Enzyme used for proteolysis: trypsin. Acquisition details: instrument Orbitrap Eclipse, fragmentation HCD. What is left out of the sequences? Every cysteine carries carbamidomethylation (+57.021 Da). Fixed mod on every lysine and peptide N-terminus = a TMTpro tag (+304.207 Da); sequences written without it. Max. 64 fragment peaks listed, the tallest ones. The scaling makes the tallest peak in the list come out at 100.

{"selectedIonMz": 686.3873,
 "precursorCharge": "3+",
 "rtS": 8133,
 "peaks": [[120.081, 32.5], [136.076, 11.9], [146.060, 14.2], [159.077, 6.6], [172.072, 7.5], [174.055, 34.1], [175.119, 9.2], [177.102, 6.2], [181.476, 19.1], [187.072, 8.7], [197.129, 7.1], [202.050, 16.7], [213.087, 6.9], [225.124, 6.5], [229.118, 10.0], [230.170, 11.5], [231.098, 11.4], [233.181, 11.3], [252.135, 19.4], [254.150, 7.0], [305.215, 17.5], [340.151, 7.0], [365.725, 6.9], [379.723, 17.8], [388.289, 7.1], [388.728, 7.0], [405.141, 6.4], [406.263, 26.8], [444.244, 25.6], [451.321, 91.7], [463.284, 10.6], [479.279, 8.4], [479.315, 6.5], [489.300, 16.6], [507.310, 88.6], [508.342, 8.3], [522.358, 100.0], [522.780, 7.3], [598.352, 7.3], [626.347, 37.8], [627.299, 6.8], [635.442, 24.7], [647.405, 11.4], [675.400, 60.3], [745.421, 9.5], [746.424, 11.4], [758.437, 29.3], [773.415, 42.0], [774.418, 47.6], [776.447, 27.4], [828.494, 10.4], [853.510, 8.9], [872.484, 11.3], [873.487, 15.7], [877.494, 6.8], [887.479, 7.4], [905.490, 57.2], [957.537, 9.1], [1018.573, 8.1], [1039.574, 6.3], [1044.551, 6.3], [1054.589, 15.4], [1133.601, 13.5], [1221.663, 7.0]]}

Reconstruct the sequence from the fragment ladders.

From precursor m/z 686.3873 and charge 3+, the neutral mass comes to 2056.140 Da.

From a start of water plus a proton (19.018), the y ions read from the C-terminal end:
y1 451.321: +432.303 = K(+304.21)
y2 522.358: +71.037 = A
y3 635.442: +113.084 = L/I
y(n) 853.510: +218.068 = a gap, perhaps A + M(+15.99), or M + S
y(n) 1039.574: +186.064 = a gap, perhaps W, or A + D, or E + G
How far from the last y ion to MH+? 1017.57 = an unresolved gap

Reading the b ions from the N-terminus, with a proton (1.007) as the start:
b1 406.263: +405.256 = T with the terminal +304.21
b2 507.310: +101.047 = T
b4 675.400: +168.090 = a gap, perhaps A + P
b5 776.447: +101.047 = T
b6 905.490: +129.043 = E
b7 1018.573: +113.083 = L/I
b8 1133.601: +115.028 = D

Joining the ladders at b 1133.601 and y 853.510: 71.04 = A

That gives TT[168.090]TELDA[218.068]LAK; these steps do not settle the rest. Leu and Ile weigh the same, so both are written L.

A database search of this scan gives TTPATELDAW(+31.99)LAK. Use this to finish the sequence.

168.090 = PA (calculated 168.090)
218.068 = W(+31.99) (calculated 218.069)
Total: 2056.134 Da calculated, 2056.140 Da from the precursor.

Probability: 90%
Annotated peaks:
internal-DA-CO: 159.077
internal-DA: 187.072
internal-TE-H2O: 213.087
internal-LD: 229.118
internal-TE: 231.098
whole tag: 305.215
internal-DAW(+31.99): 405.141
b1: 406.263
y1: 451.321
a2: 479.315
b2-H2O: 489.300
b2: 507.310
y2: 522.358
internal-PATELD: 627.299
y3: 635.442
a4: 647.405
b4: 675.400
b5-H2O: 758.437
b5: 776.447
y4: 853.510
a6: 877.494
b6-H2O: 887.479
b6: 905.490
b7: 1018.573
y6: 1039.574
b8: 1133.601